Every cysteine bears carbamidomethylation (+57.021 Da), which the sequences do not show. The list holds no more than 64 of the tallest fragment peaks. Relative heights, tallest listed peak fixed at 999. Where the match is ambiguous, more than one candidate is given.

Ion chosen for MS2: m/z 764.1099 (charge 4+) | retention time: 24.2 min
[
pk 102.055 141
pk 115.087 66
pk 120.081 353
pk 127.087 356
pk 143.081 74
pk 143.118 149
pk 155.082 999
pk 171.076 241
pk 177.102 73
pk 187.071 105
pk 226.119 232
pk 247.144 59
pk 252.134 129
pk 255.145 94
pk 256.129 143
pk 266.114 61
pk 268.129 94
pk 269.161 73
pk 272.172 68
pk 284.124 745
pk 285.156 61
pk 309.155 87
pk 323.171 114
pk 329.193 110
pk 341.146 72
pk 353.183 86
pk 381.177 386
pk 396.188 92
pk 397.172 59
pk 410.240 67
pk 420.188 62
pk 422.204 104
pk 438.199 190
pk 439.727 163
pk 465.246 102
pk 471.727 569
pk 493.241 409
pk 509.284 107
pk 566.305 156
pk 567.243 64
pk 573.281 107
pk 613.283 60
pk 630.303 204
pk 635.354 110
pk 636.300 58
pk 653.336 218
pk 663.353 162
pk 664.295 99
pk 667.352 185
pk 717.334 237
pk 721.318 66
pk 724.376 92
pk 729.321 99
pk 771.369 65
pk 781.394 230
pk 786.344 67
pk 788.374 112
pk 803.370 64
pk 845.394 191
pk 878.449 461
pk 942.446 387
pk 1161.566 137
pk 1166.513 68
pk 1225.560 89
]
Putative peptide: GIPGPPGSP(+15.99)GPQGFQGPPGEPGEPGSSGPMGPR at M+1
Certainty: low
Close rivals: GIP(+15.99)GPPGSPGPQGFQGPPGEPGEPGSSGPMGPR at M+1 (very low); GIPGPPGSPGPQGFQGPP(+15.99)GEPGEPGSSGPMGPR at M+1 (very low); GIPGPP(+15.99)GSPGPQGFQGPPGEPGEPGSSGPMGPR at M+1 (very low)
The site of the modification is ambiguous.
Observed mass: 3052.410 Da (M+1 peak)
Fragment annotation under the best match:
[
pk 102.055 141 = E immonium
pk 115.087 66 = n/a
pk 120.081 353 = F immonium
pk 127.087 356 = n/a
pk 143.081 74 = n/a
pk 143.118 149 = a2
pk 155.082 999 = n/a
pk 171.076 241 = n/a
pk 177.102 73 = n/a
pk 187.071 105 = n/a
pk 226.119 232 = n/a
pk 247.144 59 = n/a
pk 252.134 129 = internal-PGP
pk 255.145 94 = y2-NH3
pk 256.129 143 = n/a
pk 266.114 61 = internal-PGE-H2O
pk 268.129 94 = internal-P(+15.99)GP
pk 269.161 73 = n/a
pk 272.172 68 = y2
pk 284.124 745 = internal-PGE
pk 285.156 61 = n/a
pk 309.155 87 = internal-GPPG
pk 323.171 114 = n/a
pk 329.193 110 = y3
pk 341.146 72 = internal-GEPG
pk 353.183 86 = n/a
pk 381.177 386 = internal-PPGE
pk 396.188 92 = internal-P(+15.99)GPQ
pk 397.172 59 = n/a
pk 410.240 67 = n/a
pk 420.188 62 = n/a
pk 422.204 104 = n/a
pk 438.199 190 = internal-PGEPG
pk 439.727 163 = n/a
pk 465.246 102 = n/a
pk 471.727 569 = y10^2
pk 493.241 409 = internal-PGPPGS
pk 509.284 107 = n/a
pk 566.305 156 = n/a
pk 567.243 64 = internal-PGEPGE
pk 573.281 107 = n/a
pk 613.283 60 = y13^2
pk 630.303 204 = n/a
pk 635.354 110 = a8
pk 636.300 58 = n/a
pk 653.336 218 = n/a
pk 663.353 162 = b8
pk 664.295 99 = n/a
pk 667.352 185 = n/a
pk 717.334 237 = n/a
pk 721.318 66 = n/a
pk 724.376 92 = n/a
pk 729.321 99 = n/a
pk 771.369 65 = n/a
pk 781.394 230 = n/a
pk 786.344 67 = n/a
pk 788.374 112 = y8
pk 803.370 64 = y17^2
pk 845.394 191 = y9
pk 878.449 461 = n/a
pk 942.446 387 = y10
pk 1161.566 137 = n/a
pk 1166.513 68 = n/a
pk 1225.560 89 = y13
]

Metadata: For digestion, trypsin was used. Note that the instrument was Q Exactive.